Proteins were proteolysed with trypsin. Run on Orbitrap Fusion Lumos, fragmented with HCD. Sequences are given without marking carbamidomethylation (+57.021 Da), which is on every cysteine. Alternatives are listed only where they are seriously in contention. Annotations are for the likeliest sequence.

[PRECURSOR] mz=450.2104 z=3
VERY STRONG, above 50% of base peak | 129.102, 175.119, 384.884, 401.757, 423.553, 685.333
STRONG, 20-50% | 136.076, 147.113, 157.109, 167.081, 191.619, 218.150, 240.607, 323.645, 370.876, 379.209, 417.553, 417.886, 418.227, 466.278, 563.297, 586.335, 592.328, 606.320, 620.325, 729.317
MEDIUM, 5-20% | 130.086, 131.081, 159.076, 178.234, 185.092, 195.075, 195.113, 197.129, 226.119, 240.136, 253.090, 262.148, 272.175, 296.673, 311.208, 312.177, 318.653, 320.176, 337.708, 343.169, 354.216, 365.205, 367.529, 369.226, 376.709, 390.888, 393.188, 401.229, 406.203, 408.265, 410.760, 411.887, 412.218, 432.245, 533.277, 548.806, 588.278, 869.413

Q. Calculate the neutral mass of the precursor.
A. By the relation M = (m/z − 1.00728) × 3, M is 1347.609 Da.

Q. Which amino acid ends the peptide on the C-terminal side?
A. The residue is arginine (R).

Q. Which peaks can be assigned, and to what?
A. Imm-Y (136.076), b2^2 (157.109), y1 (175.119), b3-H3PO4^2 (191.619), b3^2 (240.607), y2 (262.148), b5-H2O^2 (323.645), y5^2 (343.169), precursor-H3PO4^3 (417.553), precursor-H3PO4^3 13C (417.886), y4 (588.278), y5 (685.333), y7 (869.413)

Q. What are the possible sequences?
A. RRS[Phospho]PSPYYSR
Confidence in the match: confident

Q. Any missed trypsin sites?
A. 2 missed: after R1 and R2.

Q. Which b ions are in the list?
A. b2 and b3.

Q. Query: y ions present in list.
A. y1, y2, y4, y5 and y7.